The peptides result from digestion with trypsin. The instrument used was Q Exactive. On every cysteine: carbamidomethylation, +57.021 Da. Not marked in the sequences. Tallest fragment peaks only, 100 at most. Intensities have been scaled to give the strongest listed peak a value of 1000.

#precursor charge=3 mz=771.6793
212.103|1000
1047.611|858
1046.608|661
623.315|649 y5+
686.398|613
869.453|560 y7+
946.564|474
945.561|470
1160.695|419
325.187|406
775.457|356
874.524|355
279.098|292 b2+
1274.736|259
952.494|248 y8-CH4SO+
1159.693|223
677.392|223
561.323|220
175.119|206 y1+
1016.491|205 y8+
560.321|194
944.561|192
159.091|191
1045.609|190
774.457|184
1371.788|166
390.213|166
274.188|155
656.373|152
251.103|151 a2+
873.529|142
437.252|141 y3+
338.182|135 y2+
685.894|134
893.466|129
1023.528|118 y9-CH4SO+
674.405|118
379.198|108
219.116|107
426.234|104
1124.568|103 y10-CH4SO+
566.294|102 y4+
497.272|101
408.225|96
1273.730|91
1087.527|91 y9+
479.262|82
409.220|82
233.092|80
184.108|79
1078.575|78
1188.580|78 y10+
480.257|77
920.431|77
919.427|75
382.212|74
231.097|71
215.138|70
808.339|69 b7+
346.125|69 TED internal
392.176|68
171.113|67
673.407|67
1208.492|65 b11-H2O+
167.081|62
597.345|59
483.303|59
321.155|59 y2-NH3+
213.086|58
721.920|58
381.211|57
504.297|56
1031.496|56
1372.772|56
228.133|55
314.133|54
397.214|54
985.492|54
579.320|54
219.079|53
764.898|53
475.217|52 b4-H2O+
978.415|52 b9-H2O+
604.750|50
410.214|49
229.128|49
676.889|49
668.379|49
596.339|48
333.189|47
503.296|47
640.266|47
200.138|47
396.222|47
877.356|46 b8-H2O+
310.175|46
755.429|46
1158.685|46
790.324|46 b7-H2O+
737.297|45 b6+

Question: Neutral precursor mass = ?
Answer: 2312.016 Da. Working: subtract the proton mass 1.00728 from the m/z, then multiply by 3.

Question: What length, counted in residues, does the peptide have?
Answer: 20 residues long.

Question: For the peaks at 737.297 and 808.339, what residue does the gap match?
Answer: The difference is 71.042, which corresponds to alanine (A), residue mass 71.037.

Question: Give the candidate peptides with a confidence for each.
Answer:
- YDLTEDASTETAM[+15.9949]VFGEVYR: firm, 99%
Likely also present: VAPNLTAVTIGLGWK (2+, m/z 770.45): b2+ 171.113, b4+ 382.212, y3+ 390.213, y4+ 503.296, y5+ 560.321, b6+ 596.339, y6+ 673.407, y7+ 774.457, y9+ 944.561, y10+ 1045.609, y11+ 1158.685